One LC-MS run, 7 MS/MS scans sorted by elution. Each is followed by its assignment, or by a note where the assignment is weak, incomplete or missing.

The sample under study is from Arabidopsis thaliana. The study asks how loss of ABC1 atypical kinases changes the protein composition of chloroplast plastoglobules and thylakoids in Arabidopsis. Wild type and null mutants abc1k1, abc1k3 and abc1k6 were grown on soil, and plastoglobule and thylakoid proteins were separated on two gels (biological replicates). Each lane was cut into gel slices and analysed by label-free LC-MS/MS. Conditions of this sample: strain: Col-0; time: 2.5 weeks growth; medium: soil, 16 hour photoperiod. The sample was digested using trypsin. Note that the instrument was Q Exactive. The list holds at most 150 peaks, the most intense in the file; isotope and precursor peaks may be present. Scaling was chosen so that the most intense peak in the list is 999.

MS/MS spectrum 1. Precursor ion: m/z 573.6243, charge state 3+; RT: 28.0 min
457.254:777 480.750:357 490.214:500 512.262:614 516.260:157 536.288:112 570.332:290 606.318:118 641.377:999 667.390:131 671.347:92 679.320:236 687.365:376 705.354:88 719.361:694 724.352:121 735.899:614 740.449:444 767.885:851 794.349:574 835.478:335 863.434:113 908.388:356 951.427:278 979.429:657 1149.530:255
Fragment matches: 457.254 is y5, 570.332 is y6, 641.377 is y7, 740.449 is y8, 516.260 is b6, 679.320 is b7, 794.349 is b8, 908.388 is b9, 979.429 is b10, 490.214 is b10++, 1149.530 is b12, 512.262 is y11-NH3++, 671.347 is b14-H2O++
Proposed sequence: RGGSTGYDNAVALPAGGR
Match confidence: 90%
Modified residues: none; Elemental formula: C71H115N25O25; Intensity explained: 59%

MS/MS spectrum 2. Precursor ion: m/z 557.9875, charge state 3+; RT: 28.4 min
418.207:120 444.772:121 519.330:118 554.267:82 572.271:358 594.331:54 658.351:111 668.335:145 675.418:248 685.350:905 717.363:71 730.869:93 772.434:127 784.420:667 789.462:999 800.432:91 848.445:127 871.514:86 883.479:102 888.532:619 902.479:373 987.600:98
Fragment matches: 519.330 is y4, 675.418 is y5, 789.462 is y6, 888.532 is y7, 444.772 is y7++, 987.600 is y8, 772.434 is y13++, 572.271 is b5, 685.350 is b6, 784.420 is b7, 883.479 is b8, 871.514 is y7-NH3, 554.267 is b5-H2O, 668.335 is b6-NH3, 418.207 is int. NK[Formyl]F
Proposed sequence: KQEEGIVVNK[Formyl]FKPK
Match confidence: 75%
Lower-ranked matches: KQEEGIVVNKFK[Formyl]PK [15%]
Same sequence; the site is what is uncertain.

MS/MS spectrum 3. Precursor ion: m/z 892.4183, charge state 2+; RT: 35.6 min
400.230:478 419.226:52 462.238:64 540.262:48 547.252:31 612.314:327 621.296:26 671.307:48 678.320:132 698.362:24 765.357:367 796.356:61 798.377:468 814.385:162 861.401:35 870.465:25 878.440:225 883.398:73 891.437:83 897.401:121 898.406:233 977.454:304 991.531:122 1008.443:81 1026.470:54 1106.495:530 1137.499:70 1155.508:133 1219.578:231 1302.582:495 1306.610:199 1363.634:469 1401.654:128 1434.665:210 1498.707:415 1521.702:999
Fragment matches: 400.230 is y3, 612.314 is y5, 814.385 is y6, 977.454 is y7, 1106.495 is y8, 1219.578 is y9, 1306.610 is y10, 1363.634 is y11, 1434.665 is y12, 1521.702 is y13, 547.252 is b6-H2O
Proposed sequence: YVSAGSIEYW[Oxidation]PDPQR
Match confidence: 75%

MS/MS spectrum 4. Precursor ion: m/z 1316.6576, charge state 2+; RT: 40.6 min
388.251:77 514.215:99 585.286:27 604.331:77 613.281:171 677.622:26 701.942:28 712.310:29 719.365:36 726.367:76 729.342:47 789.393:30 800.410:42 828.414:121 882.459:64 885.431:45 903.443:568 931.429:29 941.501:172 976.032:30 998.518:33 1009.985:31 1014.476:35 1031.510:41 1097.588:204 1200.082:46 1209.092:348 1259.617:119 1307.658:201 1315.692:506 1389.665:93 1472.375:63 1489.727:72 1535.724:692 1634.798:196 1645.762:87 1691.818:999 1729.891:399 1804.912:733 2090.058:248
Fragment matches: 388.251 is y4, 604.331 is y6, 719.365 is y7, 903.443 is y9, 1031.510 is y10, 1259.617 is y12, 1535.724 is y14, 1634.798 is y15, 1691.818 is y16, 1804.912 is y17, 2090.058 is y20, 1209.092 is y23++, 729.342 is b7, 828.414 is b8, 941.501 is b9, 998.518 is b10, 1097.588 is b11, 1729.891 is b16, 885.431 is y9-H2O, 1014.476 is y10-NH3, 1200.082 is y23-H2O++, 712.310 is b7-NH3, 1307.658 is prec-H2O++, 514.215 is int. PETGE
Proposed sequence: SKPETGEVIGVFES[Formyl]LQPSDTDLGAK
Match confidence: 90%
Modified residues: formylation on S14; Elemental formula: C114H182N28O43; Intensity explained: 80%

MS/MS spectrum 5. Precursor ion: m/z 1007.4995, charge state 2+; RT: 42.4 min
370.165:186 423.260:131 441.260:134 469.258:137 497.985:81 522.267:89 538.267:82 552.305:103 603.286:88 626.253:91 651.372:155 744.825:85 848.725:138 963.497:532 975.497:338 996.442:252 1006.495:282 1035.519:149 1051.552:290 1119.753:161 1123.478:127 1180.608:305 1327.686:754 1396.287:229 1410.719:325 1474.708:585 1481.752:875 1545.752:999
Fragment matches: 423.260 is y3, 552.305 is y4, 651.372 is y5, 1051.552 is y9, 1180.608 is y10, 1327.686 is y11, 1474.708 is y12, 1545.752 is y13, 370.165 is b4, 1410.719 is y12-CH4SO, 1481.752 is y13-CH4SO, 522.267 is b6-H2O, 975.497 is prec-CH4SO++
Proposed sequence: PNTGVAM[Oxidation]FESAEIVEYLK
Match confidence: 98%
Modified residues: oxidation on M7; Elemental formula: C90H140N20O30S; Intensity explained: 67%

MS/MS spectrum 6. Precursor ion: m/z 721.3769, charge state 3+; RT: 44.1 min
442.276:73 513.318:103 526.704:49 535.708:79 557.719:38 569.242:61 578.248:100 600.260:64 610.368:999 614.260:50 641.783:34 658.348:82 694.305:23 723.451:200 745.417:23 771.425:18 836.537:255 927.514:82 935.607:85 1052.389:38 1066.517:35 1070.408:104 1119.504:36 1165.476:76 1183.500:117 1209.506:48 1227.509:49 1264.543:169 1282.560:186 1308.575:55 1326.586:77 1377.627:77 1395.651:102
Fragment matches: 442.276 is y4, 513.318 is y5, 610.368 is y6, 723.451 is y7, 836.537 is y8, 935.607 is y9, 694.305 is b6, 1227.509 is b11, 1326.586 is b12, 1209.506 is b11-H2O, 1308.575 is b12-H2O
Proposed sequence: QLEDALTGM[Oxidation]DLVIIPAGIPR and an aluminium ion in place of three protons (+23.958 Da), position not fixed by the fragments
Match confidence: 40%

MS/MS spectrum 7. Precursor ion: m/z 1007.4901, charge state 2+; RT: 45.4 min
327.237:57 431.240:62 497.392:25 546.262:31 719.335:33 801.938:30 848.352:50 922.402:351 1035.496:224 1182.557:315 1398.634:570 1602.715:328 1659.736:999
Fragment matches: 431.240 is y3, 546.262 is y4, 922.402 is y7, 1035.496 is y8, 1182.557 is y9, 1398.634 is y11, 1602.715 is y13, 1659.736 is y14, 848.352 is y6-NH3
Proposed sequence: LAGIGGFSEFLGW[Dioxidation]TDQQR
Match confidence: 40%